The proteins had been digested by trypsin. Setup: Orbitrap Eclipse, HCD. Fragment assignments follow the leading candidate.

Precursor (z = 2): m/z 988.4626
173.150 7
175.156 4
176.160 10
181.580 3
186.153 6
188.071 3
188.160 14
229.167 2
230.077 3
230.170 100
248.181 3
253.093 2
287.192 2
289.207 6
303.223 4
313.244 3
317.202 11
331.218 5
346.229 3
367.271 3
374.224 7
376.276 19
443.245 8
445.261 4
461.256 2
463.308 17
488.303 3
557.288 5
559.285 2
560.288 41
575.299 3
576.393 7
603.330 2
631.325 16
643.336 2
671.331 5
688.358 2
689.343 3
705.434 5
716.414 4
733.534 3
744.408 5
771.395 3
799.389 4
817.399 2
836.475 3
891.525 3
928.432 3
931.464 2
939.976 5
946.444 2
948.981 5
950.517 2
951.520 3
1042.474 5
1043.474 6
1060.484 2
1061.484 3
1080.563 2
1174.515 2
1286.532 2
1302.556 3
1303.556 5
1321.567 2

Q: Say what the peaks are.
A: intact tag 230.170, a1+ 289.207, b1+ 317.202, a2+ 346.229, b2+ 374.224, y1+ 376.276, b3-H3PO4+ 443.245, y2+ 463.308, b4-H3PO4+ 557.288, y3+ 576.393, b5-H3PO4+ 671.331, y4+ 705.434, b6-H3PO4+ 799.389, y5+ 836.475, b7-H3PO4+ 928.432, y6+ 950.517, b8-H3PO4+ 1042.474, b8-H3PO4+ iso1 1043.474, b10-H3PO4+ 1302.556

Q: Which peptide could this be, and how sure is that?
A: [+229.1629]-SGS[+79.9663]NNQENMEISK[+229.1629], probability 99%

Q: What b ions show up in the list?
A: b1 and b2.

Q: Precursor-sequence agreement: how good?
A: Calc. m/z 988.4635, error -0.9 ppm.